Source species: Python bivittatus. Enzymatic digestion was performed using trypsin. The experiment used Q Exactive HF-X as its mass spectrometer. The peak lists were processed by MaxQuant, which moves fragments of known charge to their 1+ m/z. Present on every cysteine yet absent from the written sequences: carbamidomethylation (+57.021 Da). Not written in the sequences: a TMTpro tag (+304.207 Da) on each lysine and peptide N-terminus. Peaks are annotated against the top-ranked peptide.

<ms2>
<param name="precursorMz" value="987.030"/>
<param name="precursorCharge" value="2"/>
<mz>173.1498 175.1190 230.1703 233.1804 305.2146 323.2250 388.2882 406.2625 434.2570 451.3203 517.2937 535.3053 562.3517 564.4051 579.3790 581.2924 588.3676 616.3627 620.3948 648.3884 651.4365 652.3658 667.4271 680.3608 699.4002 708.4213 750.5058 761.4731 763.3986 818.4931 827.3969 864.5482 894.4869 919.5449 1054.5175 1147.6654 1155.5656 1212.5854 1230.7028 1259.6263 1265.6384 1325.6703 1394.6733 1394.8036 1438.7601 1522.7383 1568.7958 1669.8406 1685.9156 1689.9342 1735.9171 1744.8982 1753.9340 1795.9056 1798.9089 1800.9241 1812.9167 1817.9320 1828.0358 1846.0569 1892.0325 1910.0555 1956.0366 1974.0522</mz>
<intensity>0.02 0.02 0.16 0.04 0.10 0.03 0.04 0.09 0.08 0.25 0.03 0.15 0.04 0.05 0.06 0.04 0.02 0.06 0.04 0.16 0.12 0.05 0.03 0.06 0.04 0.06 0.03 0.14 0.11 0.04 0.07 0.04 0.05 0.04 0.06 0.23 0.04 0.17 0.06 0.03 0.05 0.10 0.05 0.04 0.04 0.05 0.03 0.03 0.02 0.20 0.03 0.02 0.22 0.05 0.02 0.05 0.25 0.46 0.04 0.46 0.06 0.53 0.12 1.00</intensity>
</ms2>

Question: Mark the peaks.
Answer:
  305.2146 tag ion
  406.2625 b1
  451.3203 y1
  517.2937 b2-H2O
  535.3053 b2
  562.3517 y2-NH3
  579.3790 y2
  620.3948 a3
  648.3884 b3
  708.4213 y3
  761.4731 b4
  818.4931 b5
  894.4869 y5
  919.5449 b6
  1054.5175 y6
  1155.5656 y7
  1212.5854 y8
  1265.6384 b9
  1325.6703 y9
  1394.6733 b10
  1438.7601 y10
  1522.7383 b11

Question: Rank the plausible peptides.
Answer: TEILGTCGEEQK, 99%

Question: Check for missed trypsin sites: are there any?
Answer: No.

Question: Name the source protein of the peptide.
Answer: Microtubule-actin cross-linking factor 1 isoform X1 (MACF1, A0A9F2QZF6), residues 5648 to 5659.

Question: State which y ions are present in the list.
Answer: y1, y2, y3, y5, y6, y7, y8, y9 and y10.

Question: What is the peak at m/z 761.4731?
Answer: Ion: b4. m/z: 761.4731. Corresponds to the first 4 residues (TEIL), charge 1+.